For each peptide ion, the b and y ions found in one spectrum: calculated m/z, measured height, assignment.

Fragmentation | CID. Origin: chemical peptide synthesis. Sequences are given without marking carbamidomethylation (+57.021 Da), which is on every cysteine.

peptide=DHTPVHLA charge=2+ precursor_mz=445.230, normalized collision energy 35
400.7061[999] b7^2+
344.1641[909] b6^2+
253.0931[779] b2
637.3668[659] y6
536.3191[639] y5
354.1408[370] b3
387.7165[350] y7^2+
687.3209[320] b6
203.1390[210] y2
340.1979[180] y3
550.2620[110] b5
439.2664[20] y4

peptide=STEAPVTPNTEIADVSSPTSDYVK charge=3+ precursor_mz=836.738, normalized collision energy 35
1060.5233[999] y20^2+
983.4680[739] y9
809.4039[709] y7
896.4360[490] y8
1096.0419[180] y21^2+
806.3911[170] y15^2+
897.4312[170] b9
911.9389[160] y17^2+
389.1667[120] b4
585.2878[120] b6
686.3356[110] b7
755.8672[110] y14^2+
1197.5634[110] y11
712.3512[100] y6
962.4627[100] y18^2+
634.8039[70] y12^2+
783.3883[70] b8
1082.5364[70] y10
1160.5632[70] y22^2+
691.3459[60] y13^2+
1268.6005[60] y12
409.2445[50] y3
486.2195[50] b5
541.7719[50] y10^2+
611.3035[50] y5
448.7216[40] y8^2+
524.2715[40] y4
318.1296[30] b3
405.2056[30] y7^2+
1240.6056[30] b12
1426.6697[30] b14
492.2376[20] y9^2+
599.2853[20] y11^2+
1127.5215[20] b11
1311.6427[20] b13
1525.7380[10] b15

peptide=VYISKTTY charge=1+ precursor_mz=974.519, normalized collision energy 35
692.3978[999] b6
793.4454[969] b7
591.3501[450] b5
599.3035[430] y5
463.2551[260] b4
712.3876[180] y6
376.2231[150] b3
512.2715[140] y4
875.4509[40] y7

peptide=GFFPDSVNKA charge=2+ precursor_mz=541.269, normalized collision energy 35
730.3730[999] y7
439.2243[789] y8^2+
496.7455[320] b9^2+
352.1656[240] b3
877.4414[160] y8
365.6901[110] y7^2+
518.2933[80] y5
205.0972[70] b2
332.1928[50] y3
750.3457[50] b7
864.3887[50] b8
512.7585[40] y9^2+
633.3203[40] y6
218.1499[30] y2
449.2183[30] b4
431.2613[20] y4
651.2773[20] b6
564.2453[10] b5

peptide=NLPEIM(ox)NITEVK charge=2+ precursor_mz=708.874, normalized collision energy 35
595.3103[999] y10^2+
1189.6133[140] y10
476.2715[20] y4
651.8523[20] y11^2+
850.4339[20] y7
1171.5664[20] b10
1270.6348[20] b11
941.4761[10] b8
963.5179[10] y8

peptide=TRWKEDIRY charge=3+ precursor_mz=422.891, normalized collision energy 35
408.7036[999] b6^2+
451.2664[922] y3
566.2933[596] y4
351.1901[519] b5^2+
572.3303[365] b4
338.1823[346] y2
695.3359[346] y5
258.1561[307] b2
444.2354[211] b3
182.0812[115] y1
286.6688[96] b4^2+
543.2961[96] b8^2+
129.5817[77] b2^2+
505.2587[77] y7^2+
816.3999[58] b6
348.1716[38] y5^2+
412.2191[38] y6^2+
583.3093[38] y8^2+
701.3729[19] b5

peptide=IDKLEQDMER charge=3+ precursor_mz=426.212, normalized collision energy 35
582.2717[999] y9^2+
524.7582[350] y8^2+
550.2289[158] y4
435.2020[88] y3
229.1183[70] b2
304.1616[53] y2
551.7579[53] b9^2+
339.6474[35] y5^2+
364.2029[35] b6^2+
599.3399[35] b5
678.2875[35] y5
175.1190[18] y1
404.1687[18] y6^2+